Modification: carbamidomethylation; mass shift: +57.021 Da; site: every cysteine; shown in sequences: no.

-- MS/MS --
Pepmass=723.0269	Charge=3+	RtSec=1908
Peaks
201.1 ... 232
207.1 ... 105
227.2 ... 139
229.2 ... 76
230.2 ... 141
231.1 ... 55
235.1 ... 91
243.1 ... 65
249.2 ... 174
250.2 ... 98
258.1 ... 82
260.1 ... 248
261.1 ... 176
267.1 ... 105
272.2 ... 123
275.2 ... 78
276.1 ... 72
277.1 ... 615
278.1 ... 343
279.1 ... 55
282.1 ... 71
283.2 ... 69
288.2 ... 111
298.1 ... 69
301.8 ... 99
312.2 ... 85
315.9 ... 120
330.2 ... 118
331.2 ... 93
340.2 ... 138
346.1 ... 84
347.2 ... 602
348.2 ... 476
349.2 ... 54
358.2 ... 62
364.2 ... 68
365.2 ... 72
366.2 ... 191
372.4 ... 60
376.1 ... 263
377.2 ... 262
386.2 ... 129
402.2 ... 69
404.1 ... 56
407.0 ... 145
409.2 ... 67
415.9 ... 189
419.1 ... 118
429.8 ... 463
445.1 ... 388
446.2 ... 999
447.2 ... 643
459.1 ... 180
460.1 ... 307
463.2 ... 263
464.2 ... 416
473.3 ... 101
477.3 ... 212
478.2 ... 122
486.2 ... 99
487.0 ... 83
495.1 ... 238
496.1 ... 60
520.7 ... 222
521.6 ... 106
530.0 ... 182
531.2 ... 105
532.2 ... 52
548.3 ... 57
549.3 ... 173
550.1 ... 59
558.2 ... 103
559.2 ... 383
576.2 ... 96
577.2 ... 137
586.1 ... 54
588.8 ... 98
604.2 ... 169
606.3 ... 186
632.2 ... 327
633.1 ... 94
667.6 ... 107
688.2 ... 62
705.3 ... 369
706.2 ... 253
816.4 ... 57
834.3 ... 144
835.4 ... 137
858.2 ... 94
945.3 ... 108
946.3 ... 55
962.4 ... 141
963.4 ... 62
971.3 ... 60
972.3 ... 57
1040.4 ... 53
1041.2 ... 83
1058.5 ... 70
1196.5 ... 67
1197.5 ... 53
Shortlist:
1. DLHEHPELSFQEVETTKK (confidence 0.99)
Modifications: none | Formula: C95H147N25O33 | Calculated mass: 2166.0593 Da | Precursor mass error: -0.2 ppm | Protein match: N-acetylcysteine deacetylase (scmP, P54955) | Position in protein: 16-33 | Taxon: Bacillus subtilis | Precursor neutral mass: 2166.059 Da | Order taken from the database: D1-H3
Assignments: 258.1 is y2-NH3, 275.2 is y2, 358.2 is y3-H2O, 365.2 is b6++, 366.2 is b3, 376.1 is y3, 429.8 is b7++, 445.1 is b11+++, 477.3 is y4, 486.2 is b8++, 495.1 is b4, 496.1 is b4 isotope, 520.7 is b9-H2O++, 530.0 is b9++, 604.2 is a5, 606.3 is y5, 632.2 is b5, 633.1 is b5 isotope, 688.2 is y6-NH3, 705.3 is y6, 816.4 is y7-H2O, 834.3 is y7, 858.2 is b7, 962.4 is y8, 963.4 is y8 isotope, 971.3 is b8, 1040.4 is b9-H2O, 1058.5 is b9, 1196.5 is y10, 1197.5 is y10 isotope

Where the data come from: organism=Bacillus subtilis subsp. subtilis NCIB 3610 = ATCC 6051 = DSM 10. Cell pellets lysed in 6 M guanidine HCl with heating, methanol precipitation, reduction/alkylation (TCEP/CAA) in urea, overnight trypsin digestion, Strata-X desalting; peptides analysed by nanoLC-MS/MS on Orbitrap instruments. Conditions of this sample: strain: NCIB 3610; material: pellicle biofilm cells; time: 32 h. Protein cleavage by trypsin. Dissociation method: HCD. Fragment m/z values are accurate only to about 0.5.